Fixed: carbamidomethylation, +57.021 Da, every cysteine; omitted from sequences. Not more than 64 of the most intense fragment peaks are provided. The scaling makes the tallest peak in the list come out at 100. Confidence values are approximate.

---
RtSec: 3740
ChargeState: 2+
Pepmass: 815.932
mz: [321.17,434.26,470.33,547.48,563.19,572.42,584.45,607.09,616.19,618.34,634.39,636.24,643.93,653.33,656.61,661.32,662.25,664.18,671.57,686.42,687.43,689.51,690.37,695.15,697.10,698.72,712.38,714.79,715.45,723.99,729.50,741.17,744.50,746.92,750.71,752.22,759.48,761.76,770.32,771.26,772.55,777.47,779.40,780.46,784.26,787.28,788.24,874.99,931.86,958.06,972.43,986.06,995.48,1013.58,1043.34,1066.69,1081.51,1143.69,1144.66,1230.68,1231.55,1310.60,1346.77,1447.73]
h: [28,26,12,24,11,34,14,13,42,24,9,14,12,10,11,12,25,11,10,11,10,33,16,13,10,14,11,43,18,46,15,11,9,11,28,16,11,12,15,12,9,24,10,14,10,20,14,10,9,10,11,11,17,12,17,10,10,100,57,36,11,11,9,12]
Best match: IATDSPDELAALLSSK (prob. 0.99)
Formula: C70H119N17O27
Theoretical neutral mass: 1629.8461 Da
Explained intensity: 47%
Cleavages seen: 9 of 15
From protein: 26S proteasome non-ATPase regulatory subunit 11 (psmd11, V5BM17)
Protein positions: 275-290
Species: Trypanosoma cruzi
Observed mass: 1629.849 Da
Interpreted peaks:
y3: 321.17
y4: 434.26
y5: 547.48
y6: 618.34
y7: 689.51
y11: 1143.69
y11^2: 572.42
y12: 1230.68
y12^2: 616.19
y14^2: 723.99
y15^2: 759.48
b10: 1013.58
b13: 1310.60
b5-H2O: 470.33
b10-H2O: 995.48
y7 isotope: 690.37
y11 isotope: 1144.66
y12 isotope: 1231.55

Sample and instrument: Source species: Trypanosoma cruzi Dm28c. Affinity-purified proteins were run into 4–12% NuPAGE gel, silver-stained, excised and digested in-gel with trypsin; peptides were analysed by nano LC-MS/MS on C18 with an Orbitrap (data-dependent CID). Experimental condition: strain: Dm28c; genotype: wild type. Proteolysis: trypsin. Spectra were acquired on LTQ Orbitrap XL ETD. Expect fragment mass errors of up to 0.5 m/z.